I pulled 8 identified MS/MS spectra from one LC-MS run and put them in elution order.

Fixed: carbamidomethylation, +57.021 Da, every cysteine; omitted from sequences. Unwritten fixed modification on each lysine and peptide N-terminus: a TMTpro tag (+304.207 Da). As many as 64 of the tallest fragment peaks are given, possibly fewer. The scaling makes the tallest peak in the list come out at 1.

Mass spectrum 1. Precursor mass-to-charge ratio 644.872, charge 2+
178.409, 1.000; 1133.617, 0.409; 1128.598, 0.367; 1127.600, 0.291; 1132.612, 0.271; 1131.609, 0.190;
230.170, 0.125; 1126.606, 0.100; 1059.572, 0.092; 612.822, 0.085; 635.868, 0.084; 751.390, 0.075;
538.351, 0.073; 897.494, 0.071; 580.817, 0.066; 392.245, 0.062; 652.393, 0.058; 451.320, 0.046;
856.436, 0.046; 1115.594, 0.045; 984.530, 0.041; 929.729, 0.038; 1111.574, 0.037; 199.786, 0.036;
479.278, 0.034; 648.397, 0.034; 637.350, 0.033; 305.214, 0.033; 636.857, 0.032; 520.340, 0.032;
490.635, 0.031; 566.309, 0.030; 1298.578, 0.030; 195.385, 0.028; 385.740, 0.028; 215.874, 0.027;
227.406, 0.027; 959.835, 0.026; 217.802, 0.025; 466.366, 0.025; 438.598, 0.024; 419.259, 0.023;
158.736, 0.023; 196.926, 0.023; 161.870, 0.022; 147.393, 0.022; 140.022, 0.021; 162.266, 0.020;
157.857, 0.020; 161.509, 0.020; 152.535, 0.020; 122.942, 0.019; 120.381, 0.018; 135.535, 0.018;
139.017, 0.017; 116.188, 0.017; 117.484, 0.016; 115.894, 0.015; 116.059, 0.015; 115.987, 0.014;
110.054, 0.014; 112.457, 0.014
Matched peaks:
451.320: y1 +K
538.351: y2 +S
652.393: y3 +N
897.494: y6 +SSA
392.245: b1 +S
479.278: b2 +S
566.309: b3 +S
637.350: b4 +A
751.390: b5 +N
520.340: y2-H2O
635.868: parent-H2O^2+
305.214: tag ion
Likeliest peptide: SSSANSK
Confidence in the match: 90%
Lower-ranked matches: none

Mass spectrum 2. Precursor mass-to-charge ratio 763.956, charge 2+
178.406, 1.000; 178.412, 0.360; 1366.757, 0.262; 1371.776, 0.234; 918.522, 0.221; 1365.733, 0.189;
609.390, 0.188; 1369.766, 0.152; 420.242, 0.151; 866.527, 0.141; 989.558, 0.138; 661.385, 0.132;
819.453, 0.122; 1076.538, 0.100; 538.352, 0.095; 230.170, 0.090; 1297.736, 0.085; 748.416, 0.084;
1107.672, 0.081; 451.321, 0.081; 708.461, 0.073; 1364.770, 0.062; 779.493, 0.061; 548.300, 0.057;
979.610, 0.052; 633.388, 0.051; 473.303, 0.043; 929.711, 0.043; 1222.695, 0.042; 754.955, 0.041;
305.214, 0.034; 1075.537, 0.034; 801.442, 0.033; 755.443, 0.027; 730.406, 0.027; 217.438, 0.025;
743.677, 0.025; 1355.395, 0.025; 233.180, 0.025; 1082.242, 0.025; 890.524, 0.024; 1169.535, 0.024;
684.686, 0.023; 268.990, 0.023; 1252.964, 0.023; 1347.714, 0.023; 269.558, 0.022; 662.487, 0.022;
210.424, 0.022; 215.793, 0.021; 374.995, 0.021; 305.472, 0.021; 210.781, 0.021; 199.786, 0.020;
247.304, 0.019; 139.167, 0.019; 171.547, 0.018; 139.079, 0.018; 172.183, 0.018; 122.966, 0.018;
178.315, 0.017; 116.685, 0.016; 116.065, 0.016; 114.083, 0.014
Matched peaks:
451.321: y1 +K
538.352: y2 +S
609.390: y3 +A
708.461: y4 +V
779.493: y5 +A
866.527: y6 +S
979.610: y7 +L
1107.672: y8 +Q
420.242: b1 +D
548.300: b2 +Q
661.385: b3 +L
748.416: b4 +S
819.453: b5 +A
918.522: b6 +V
989.558: b7 +A
730.406: b4-H2O
801.442: b5-H2O
633.388: a3
890.524: a6
754.955: parent-H2O^2+
755.443: parent-NH3^2+
305.214: tag ion
Likeliest peptide: DQLSAVASK
Confidence in the match: 99%
Lower-ranked matches: none

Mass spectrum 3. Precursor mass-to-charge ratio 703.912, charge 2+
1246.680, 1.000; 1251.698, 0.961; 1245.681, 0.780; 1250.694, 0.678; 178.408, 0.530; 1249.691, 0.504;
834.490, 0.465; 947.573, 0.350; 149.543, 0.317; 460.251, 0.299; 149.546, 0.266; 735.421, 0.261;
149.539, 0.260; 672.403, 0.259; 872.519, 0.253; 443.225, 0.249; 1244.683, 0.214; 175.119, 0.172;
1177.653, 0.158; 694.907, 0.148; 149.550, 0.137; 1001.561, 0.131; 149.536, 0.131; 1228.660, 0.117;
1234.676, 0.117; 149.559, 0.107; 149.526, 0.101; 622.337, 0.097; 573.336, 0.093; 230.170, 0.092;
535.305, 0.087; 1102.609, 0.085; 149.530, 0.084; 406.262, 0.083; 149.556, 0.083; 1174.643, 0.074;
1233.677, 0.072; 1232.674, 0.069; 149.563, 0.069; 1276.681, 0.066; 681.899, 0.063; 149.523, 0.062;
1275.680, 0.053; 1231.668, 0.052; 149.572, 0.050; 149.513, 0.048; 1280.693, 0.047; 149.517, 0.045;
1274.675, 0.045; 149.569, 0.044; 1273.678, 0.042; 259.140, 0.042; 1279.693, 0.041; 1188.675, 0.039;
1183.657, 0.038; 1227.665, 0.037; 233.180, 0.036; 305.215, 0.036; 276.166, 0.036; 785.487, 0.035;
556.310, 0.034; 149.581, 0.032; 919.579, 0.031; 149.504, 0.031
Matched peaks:
175.119: y1 +R
276.166: y2 +T
460.251: y4 +PS
573.336: y5 +I
672.403: y6 +V
785.487: y7 +L
872.519: y8 +S
1001.561: y9 +E
406.262: b1 +T
535.305: b2 +E
622.337: b3 +S
735.421: b4 +L
834.490: b5 +V
947.573: b6 +I
259.140: y2-NH3
443.225: y4-NH3
556.310: y5-NH3
919.579: a6
694.907: parent-H2O^2+
305.215: tag ion
Likeliest peptide: TESLVIPSTR
Confidence in the match: 99%
Lower-ranked matches: none

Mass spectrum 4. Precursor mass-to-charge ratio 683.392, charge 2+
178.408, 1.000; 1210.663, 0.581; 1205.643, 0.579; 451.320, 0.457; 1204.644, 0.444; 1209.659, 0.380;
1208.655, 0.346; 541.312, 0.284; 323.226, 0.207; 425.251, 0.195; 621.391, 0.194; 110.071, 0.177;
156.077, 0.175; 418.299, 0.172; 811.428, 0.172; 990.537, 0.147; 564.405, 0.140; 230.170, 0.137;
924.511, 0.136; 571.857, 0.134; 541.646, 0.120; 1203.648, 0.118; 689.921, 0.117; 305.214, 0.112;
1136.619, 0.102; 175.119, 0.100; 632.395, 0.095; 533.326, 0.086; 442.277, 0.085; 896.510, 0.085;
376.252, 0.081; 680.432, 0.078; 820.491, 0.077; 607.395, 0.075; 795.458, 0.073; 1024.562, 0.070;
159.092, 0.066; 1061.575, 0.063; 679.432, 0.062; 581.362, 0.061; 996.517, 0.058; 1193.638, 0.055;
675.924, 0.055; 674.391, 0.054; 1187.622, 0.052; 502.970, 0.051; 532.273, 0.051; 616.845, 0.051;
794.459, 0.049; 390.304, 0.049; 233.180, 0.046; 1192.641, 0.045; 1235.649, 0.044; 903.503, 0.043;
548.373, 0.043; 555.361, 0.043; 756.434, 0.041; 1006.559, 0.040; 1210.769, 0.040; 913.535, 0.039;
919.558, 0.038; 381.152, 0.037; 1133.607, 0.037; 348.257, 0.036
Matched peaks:
175.119: y1 +R
442.277: y4 +PGL
555.361: y5 +L
756.434: y7 +SN
903.503: y8 +F
990.537: y9 +S
376.252: b1 +A
811.428: b5
924.511: b6 +L
425.251: y4-NH3
348.257: a1
896.510: a6
674.391: parent-H2O^2+
305.214: tag ion
Likeliest peptide: ASFSNLPGLR
Confidence in the match: 90%
Lower-ranked matches: none

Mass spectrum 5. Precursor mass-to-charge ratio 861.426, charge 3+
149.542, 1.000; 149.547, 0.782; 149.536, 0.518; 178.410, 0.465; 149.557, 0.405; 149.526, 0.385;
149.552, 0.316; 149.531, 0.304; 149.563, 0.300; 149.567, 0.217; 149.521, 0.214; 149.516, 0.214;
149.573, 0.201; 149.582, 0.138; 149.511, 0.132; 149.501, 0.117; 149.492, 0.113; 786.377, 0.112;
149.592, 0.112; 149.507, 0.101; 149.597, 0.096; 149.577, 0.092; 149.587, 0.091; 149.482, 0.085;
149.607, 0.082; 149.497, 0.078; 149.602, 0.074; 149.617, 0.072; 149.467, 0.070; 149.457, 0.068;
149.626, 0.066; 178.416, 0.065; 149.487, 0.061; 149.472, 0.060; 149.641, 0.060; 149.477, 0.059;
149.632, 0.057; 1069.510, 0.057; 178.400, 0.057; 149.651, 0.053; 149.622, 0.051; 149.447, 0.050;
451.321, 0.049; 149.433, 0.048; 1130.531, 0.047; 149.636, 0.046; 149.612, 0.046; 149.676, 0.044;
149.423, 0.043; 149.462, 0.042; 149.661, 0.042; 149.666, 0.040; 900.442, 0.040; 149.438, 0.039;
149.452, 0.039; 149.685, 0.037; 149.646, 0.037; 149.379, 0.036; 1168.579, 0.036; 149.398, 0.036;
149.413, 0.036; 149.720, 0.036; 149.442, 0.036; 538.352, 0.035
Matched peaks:
451.321: y1 +K
538.352: y2 +S
900.442: y5 +DCS
1130.531: y7 +TE
786.377: b4
1069.510: b6 +PW
1168.579: b7 +V
Likeliest peptide: SCFSPWVGQVTEDCSSK
Confidence in the match: 90%
Lower-ranked matches: none

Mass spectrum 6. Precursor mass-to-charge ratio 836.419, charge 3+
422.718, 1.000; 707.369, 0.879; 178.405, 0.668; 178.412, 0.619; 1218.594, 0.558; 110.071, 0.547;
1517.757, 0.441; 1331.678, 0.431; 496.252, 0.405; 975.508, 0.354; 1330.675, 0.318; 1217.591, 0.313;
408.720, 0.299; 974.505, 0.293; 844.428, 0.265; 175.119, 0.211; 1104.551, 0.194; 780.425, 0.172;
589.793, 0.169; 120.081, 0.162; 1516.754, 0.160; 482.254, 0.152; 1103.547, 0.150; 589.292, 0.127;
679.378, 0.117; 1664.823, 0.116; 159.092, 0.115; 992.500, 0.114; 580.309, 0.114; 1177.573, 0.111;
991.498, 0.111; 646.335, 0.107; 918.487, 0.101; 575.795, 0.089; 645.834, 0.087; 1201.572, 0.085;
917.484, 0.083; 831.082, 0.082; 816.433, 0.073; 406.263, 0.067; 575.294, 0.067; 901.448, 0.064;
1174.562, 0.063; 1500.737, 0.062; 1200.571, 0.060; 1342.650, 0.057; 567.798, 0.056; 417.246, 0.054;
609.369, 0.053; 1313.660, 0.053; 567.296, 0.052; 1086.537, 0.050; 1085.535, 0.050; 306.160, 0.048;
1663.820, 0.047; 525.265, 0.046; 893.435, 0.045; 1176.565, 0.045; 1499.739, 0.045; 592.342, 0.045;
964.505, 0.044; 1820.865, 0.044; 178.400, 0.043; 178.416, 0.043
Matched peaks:
175.119: y1 +R
417.246: y3 +LE
580.309: y4 +Y
679.378: y5 +V
780.425: y6 +T
917.484: y7 +H
974.505: y8 +G
1103.547: y9 +E
1217.591: y10 +N
1330.675: y11 +L
1516.754: y12 +W
1663.820: y13 +F
406.263: b1 +T
592.342: b2 +W
707.369: b3 +D
844.428: b4 +H
422.718: b4^2+
991.498: b5 +F
496.252: b5^2+
1177.573: b6 +W
589.292: b6^2+
645.834: b7^2+ +L
1085.535: y9-H2O
1200.571: y10-NH3
1313.660: y11-NH3
1499.739: y12-NH3
816.433: a4
110.071: Imm-H
120.081: Imm-F
159.092: Imm-W
589.793: b6^2+ isotope
646.335: b7^2+ isotope
975.508: y8 isotope
992.500: b5 isotope
1086.537: y9-H2O isotope
1104.551: y9 isotope
1201.572: y10-NH3 isotope
1331.678: y11 isotope
1500.737: y12-NH3 isotope
Likeliest peptide: TWDHFWLNEGHTVYLER
Confidence in the match: 99%
Lower-ranked matches: none

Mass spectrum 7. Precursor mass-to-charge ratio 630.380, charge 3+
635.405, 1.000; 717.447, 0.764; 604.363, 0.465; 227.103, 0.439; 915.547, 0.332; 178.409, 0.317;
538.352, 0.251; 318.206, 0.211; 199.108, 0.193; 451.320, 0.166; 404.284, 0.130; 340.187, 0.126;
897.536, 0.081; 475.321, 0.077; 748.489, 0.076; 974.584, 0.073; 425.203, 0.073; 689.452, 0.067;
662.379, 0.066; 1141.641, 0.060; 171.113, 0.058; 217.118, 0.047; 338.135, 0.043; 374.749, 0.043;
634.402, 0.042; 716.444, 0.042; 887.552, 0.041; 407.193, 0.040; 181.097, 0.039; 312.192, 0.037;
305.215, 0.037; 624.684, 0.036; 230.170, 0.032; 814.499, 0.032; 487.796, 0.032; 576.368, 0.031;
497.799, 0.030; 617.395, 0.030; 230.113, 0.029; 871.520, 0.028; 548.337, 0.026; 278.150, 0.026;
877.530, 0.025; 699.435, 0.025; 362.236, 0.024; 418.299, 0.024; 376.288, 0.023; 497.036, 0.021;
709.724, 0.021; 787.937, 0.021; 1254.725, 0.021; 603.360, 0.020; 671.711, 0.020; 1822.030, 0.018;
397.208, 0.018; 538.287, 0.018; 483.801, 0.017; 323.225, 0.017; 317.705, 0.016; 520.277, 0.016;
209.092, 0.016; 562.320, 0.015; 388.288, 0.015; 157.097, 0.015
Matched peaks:
451.320: y1 +K
538.352: y2 +S
635.405: y3 +P
318.206: y3^2+
748.489: y4 +L
374.749: y4^2+
877.530: y5 +E
974.584: y6 +P
487.796: y6^2+
404.284: b1 +V
475.321: b2 +A
604.363: b3 +E
717.447: b4 +L
814.499: b5 +P
915.547: b6 +T
1141.641: b8 +PE
1254.725: b9 +L
617.395: y3-H2O
699.435: b4-H2O
897.536: b6-H2O
376.288: a1
576.368: a3
689.452: a4
887.552: a6
171.113: internal-PT-CO
181.097: internal-PT-H2O
199.108: internal-PT
209.092: internal-PE-H2O
227.103: internal-PE
312.192: internal-LPT
340.187: internal-ELP
425.203: internal-PTPE
538.287: internal-PTPEL
305.215: tag ion
Likeliest peptide: VAELPTPELPSK
Confidence in the match: 99%
Lower-ranked matches: none

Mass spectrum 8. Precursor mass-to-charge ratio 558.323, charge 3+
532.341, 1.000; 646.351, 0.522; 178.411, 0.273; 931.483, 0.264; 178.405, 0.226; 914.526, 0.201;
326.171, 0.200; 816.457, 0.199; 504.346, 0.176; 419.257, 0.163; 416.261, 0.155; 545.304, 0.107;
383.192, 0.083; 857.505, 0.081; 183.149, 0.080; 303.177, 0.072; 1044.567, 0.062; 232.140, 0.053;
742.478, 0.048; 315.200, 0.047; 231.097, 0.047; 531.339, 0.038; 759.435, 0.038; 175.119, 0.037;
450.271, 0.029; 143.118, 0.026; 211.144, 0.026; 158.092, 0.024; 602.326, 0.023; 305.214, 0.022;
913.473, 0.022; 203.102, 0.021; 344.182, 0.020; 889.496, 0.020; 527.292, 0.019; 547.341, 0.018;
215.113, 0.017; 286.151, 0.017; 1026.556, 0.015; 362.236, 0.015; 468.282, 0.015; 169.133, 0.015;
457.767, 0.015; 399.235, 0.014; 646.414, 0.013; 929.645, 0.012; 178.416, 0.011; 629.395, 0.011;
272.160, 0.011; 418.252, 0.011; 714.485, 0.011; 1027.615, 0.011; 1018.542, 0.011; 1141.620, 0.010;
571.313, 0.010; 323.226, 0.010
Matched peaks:
175.119: y1 +R
232.140: y2 +G
303.177: y3 +A
416.261: y4 +L
545.304: y5 +E
646.351: y6 +T
759.435: y7 +I
816.457: y8 +G
931.483: y9 +D
1044.567: y10 +L
1141.620: y11 +P
571.313: y11^2+
362.236: b1 +G
419.257: b2 +G
532.341: b3 +L
629.395: b4 +P
742.478: b5 +L
857.505: b6 +D
914.526: b7 +G
1027.615: b8 +I
158.092: y1-NH3
215.113: y2-NH3
286.151: y3-NH3
399.235: y4-NH3
527.292: y5-H2O
913.473: y9-H2O
1026.556: y10-H2O
504.346: a3
714.485: a5
183.149: internal-LP-CO
203.102: internal-TE-CO
211.144: internal-LP
231.097: internal-TE
272.160: internal-GIT
326.171: internal-PLD
344.182: internal-ITE
383.192: internal-PLDG
305.214: tag ion
Likeliest peptide: GGLPLDGITELAGR
Confidence in the match: 99%
Lower-ranked matches: none

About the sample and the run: Taxon: Homo sapiens. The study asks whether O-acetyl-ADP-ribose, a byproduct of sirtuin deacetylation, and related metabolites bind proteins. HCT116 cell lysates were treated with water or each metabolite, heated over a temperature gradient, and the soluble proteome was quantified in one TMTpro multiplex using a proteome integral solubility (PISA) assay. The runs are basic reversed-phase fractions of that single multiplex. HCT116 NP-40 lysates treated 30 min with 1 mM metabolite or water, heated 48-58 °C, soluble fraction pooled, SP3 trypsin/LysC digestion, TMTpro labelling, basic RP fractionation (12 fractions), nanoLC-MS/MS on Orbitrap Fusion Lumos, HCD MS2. The sample: strain: HCT116; material: cell lysate; extract: soluble fraction after 48-58 °C heat gradient; multiplexed treatments: water control, O-acetyl-ADP-ribose, ADP-ribose, nicotinamide, NAD, AMP (1 mM each). Proteins were digested with trypsin. Instrument: Orbitrap Fusion Lumos (fragmentation by HCD).